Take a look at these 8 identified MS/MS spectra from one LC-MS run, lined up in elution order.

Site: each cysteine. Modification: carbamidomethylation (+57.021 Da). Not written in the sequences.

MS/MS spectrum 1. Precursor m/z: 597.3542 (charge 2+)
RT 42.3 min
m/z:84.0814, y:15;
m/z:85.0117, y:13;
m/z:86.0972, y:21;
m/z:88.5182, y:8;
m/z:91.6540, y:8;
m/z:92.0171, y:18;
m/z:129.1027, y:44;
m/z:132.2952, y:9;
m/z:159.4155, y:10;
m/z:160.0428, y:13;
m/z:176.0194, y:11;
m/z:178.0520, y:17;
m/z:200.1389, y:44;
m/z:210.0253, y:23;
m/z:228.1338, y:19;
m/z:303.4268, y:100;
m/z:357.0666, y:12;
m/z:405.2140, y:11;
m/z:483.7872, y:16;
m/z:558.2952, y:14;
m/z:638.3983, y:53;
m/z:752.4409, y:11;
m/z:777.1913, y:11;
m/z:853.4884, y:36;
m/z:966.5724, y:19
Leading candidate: NLLTGTKYRK
Match probability: 0.90
Other candidates: none in contention
Share of listed intensity explained: 40% | Neutral mass: 1192.694 Da
Fragment annotation:
mz,ion
84.0814,imm K-NH3
86.0972,imm L/I
129.1027,y1-H2O
200.1389,a2
228.1338,b2
483.7872,y8^2
752.4409,y6
853.4884,y7
966.5724,y8

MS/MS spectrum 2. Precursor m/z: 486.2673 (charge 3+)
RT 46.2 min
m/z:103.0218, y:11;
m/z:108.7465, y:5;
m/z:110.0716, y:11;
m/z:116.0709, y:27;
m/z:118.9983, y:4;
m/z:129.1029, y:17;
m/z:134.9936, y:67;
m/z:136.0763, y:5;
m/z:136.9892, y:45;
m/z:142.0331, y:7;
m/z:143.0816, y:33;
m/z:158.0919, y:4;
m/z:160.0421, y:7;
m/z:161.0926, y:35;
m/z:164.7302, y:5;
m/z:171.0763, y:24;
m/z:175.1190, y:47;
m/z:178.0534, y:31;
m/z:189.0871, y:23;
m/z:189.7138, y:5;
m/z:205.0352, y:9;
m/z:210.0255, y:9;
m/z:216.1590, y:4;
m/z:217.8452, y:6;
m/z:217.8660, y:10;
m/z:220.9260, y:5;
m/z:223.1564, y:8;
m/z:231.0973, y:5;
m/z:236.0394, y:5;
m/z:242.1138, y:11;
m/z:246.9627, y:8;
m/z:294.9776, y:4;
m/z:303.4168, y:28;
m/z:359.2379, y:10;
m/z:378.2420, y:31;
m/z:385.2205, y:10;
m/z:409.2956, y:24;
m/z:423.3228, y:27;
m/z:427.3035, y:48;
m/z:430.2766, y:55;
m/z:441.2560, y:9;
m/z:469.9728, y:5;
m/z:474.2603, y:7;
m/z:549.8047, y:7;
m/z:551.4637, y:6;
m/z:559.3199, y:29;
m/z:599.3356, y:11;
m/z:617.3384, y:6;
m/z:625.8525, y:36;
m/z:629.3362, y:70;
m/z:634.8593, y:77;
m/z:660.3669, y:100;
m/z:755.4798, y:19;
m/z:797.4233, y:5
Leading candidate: STAVRNPATEAALR
Match probability: 0.99
Other candidates: none in contention
Share of listed intensity explained: 53% | Neutral mass: 1455.780 Da
Fragment annotation:
mz,ion
143.0816,internal AA
158.0919,y1-NH3
161.0926,a2
171.0763,b2-H2O
175.1190,y1
189.0871,b2
231.0973,internal TE
242.1138,b3-H2O
359.2379,y3
430.2766,y4
441.2560,internal AVRN
549.8047,y10^2
559.3199,y5
599.3356,y11^2
625.8525,y12-H2O^2
629.3362,b6
634.8593,y12^2
660.3669,y6
797.4233,b8

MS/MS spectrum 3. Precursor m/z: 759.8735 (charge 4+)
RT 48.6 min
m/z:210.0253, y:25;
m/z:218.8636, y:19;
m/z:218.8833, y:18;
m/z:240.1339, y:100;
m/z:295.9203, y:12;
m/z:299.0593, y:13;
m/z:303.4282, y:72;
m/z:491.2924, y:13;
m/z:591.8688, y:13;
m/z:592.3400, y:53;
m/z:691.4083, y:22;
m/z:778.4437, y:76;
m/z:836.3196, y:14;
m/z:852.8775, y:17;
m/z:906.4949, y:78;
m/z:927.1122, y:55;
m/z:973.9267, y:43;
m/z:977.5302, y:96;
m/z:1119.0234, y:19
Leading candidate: EKPSTEESTTDGKNAEQNIAQSVTSTKR
Match probability: 0.90
Other candidates: none in contention
Share of listed intensity explained: 73% | Neutral mass: 3035.465 Da
Fragment annotation:
mz,ion
240.1339,b2-H2O
491.2924,y4
592.3400,y5
691.4083,y6
778.4437,y7
852.8775,b16^2
906.4949,y8
927.1122,y26^3
973.9267,b18^2
977.5302,y9

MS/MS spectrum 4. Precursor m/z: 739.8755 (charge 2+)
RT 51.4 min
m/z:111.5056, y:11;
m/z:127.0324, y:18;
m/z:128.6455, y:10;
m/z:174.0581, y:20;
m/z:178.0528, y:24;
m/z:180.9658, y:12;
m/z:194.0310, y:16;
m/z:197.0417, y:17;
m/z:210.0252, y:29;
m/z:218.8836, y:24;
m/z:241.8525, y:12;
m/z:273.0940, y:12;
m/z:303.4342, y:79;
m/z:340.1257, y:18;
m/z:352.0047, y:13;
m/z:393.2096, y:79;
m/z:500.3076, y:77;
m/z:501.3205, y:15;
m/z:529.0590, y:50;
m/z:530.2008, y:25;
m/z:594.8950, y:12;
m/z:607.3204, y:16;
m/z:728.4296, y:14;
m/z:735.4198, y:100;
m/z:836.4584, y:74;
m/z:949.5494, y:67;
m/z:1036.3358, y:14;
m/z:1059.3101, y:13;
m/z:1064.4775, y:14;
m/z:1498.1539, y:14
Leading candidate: [Acetyl]-MNNQLTPATYRK
Match probability: 0.90
Other candidates: none in contention
Share of listed intensity explained: 32% | Neutral mass: 1477.736 Da
Fragment annotation:
mz,ion
174.0581,b1
530.2008,b4
735.4198,y6
836.4584,y7
949.5494,y8

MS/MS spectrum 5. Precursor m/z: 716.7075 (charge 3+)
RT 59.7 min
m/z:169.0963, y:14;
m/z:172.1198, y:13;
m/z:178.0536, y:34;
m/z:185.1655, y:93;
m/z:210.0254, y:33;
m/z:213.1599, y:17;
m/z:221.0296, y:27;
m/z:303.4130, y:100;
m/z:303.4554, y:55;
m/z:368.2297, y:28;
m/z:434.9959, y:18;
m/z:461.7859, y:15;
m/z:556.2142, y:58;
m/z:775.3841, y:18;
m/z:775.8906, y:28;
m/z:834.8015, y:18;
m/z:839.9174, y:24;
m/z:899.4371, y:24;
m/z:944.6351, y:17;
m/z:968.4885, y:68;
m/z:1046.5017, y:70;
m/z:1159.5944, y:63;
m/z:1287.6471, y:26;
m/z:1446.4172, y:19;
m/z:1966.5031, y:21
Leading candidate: IVGSIEYVQLFHDESGKAR
Match probability: 0.90
Other candidates: none in contention
Share of listed intensity explained: 48% | Neutral mass: 2147.101 Da
Fragment annotation:
mz,ion
185.1655,a2
213.1599,b2
775.3841,y13^2
775.8906,y13^2 13C
839.9174,y14^2
899.4371,y8
968.4885,y17^2
1046.5017,y9
1159.5944,y10
1287.6471,y11

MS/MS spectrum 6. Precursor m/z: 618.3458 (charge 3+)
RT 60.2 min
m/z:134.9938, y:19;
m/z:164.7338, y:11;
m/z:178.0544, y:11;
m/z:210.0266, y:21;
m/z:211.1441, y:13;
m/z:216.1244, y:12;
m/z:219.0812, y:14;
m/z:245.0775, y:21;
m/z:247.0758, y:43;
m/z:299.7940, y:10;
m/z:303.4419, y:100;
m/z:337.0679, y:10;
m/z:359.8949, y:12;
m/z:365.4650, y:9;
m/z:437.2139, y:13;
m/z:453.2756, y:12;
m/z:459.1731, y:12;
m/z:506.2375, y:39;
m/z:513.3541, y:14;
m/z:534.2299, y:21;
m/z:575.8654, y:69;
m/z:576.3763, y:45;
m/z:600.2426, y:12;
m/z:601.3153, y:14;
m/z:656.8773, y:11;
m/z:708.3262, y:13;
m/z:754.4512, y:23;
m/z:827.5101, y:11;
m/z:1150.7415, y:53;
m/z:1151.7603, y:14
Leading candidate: MDVDELPLLEGKPIKR
Match probability: 0.90
Other candidates: none in contention
Share of listed intensity explained: 37% | Neutral mass: 1852.016 Da
Fragment annotation:
mz,ion
219.0812,a2
247.0758,b2
453.2756,internal ELPL
459.1731,internal DVDE
513.3541,y4
575.8654,y10^2
754.4512,y13^2
827.5101,y7
1150.7415,y10

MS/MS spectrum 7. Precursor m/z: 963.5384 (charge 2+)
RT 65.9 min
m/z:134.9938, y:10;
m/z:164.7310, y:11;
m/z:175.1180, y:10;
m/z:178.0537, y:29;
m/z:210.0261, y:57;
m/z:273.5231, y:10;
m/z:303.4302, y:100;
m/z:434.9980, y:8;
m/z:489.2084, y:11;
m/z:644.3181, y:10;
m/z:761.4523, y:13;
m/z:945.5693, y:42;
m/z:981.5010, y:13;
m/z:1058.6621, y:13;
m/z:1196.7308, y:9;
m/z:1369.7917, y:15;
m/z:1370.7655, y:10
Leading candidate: LADSGLSSHILASSVSLLR
Match probability: 0.90
Other candidates: none in contention
Share of listed intensity explained: 31% | Neutral mass: 1925.062 Da
Fragment annotation:
mz,ion
175.1180,y1
644.3181,b7
761.4523,y7
945.5693,y9
981.5010,b10
1058.6621,y10
1369.7917,y13

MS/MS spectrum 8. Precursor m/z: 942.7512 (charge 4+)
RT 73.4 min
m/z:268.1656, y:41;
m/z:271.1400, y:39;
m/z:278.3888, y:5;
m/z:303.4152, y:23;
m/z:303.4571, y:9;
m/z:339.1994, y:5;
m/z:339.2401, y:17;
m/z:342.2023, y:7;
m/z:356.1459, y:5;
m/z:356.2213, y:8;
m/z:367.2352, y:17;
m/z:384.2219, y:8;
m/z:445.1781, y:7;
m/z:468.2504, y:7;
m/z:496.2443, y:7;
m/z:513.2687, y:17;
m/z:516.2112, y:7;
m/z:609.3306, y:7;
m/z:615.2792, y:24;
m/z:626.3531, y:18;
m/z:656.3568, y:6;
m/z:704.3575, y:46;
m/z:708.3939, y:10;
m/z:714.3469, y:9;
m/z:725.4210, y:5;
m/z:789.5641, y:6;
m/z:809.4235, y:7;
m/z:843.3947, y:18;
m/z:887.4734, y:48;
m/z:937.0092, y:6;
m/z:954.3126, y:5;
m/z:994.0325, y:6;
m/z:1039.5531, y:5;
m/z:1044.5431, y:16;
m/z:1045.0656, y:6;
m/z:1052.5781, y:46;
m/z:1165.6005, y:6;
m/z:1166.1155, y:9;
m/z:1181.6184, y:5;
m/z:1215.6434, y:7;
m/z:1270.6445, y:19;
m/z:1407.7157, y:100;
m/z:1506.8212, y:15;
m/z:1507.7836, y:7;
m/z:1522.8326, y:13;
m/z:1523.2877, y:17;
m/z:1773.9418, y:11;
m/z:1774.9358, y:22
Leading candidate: GNVLEIVPSMEAVVELTNVPAVVPEEPPEDKNKPK
Match probability: 0.90
Other candidates: none in contention
Share of listed intensity explained: 71% | Neutral mass: 3766.976 Da
Fragment annotation:
mz,ion
268.1656,internal VPA
271.1400,b3
342.2023,internal VLE
356.1459,internal PEE
356.2213,internal LEI
367.2352,internal VPAV
384.2219,b4
445.1781,internal PSME
496.2443,b5-NH3
513.2687,b5
516.2112,internal PSMEA
609.3306,b6-NH3
615.2792,internal PSMEAV
626.3531,b6
704.3575,y12^2
708.3939,b7-NH3
725.4210,b7
887.4734,y16^2
937.0092,y17^2
994.0325,y18^2
1044.5431,y19^2
1052.5781,y9
1181.6184,y10
1407.7157,y12
1773.9418,y16
1774.9358,y16 13C

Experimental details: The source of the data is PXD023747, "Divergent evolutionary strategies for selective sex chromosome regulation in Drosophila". The sample was taken from Drosophila virilis. The proteins had been digested by trypsin. Recorded with HCD fragmentation (instrument: Q Exactive HF).